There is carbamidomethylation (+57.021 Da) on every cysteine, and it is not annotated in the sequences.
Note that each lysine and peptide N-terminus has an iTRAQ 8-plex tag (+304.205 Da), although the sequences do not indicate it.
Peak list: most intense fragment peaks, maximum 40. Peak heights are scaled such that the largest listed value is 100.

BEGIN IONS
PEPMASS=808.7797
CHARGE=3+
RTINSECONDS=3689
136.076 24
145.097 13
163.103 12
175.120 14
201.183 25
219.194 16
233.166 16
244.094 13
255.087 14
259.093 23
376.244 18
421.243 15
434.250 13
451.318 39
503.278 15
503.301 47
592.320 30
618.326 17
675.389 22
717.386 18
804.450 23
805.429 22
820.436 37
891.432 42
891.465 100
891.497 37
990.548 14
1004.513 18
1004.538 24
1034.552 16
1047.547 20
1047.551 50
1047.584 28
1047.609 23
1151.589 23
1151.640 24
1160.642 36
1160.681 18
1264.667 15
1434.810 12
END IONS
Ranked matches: {"ASEIDAVGLIFLSSVDSQIR": "high, 99%"}
Formula: C100[13C]7H178N27[15N]O35
Matched intensity: 46%
Bonds covered: 13 of 19
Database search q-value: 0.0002
Protein: Cell morphogenesis protein N-terminal domain-containing protein (Ahy_A10g047450, A0A445B2L5)
Position in protein: 693-712
Taxon: Arachis hypogaea
Precursor neutral mass: 2423.317 Da
Explained peaks:
- 891.465: b6
- 1047.551: b8
- 503.301: y4
- 820.436: b5
- 1160.642: b9
- 592.320: b3
- 1004.538: y9
- 1151.589: y10
- 376.244: b1
- 717.386: y6
- 618.326: y5
- 1264.667: y11
- 175.120: y1
- 990.548: b7
- 1434.810: y13

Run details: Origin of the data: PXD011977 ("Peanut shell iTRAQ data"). Sample from Arachis hypogaea. Recorded for this sample: run type: fraction series; material: shell; extract: high-pH reversed-phase peptide fraction; itraq channels: mixed treatment conditions. Protein cleavage by trypsin. Measured on TripleTOF 5600.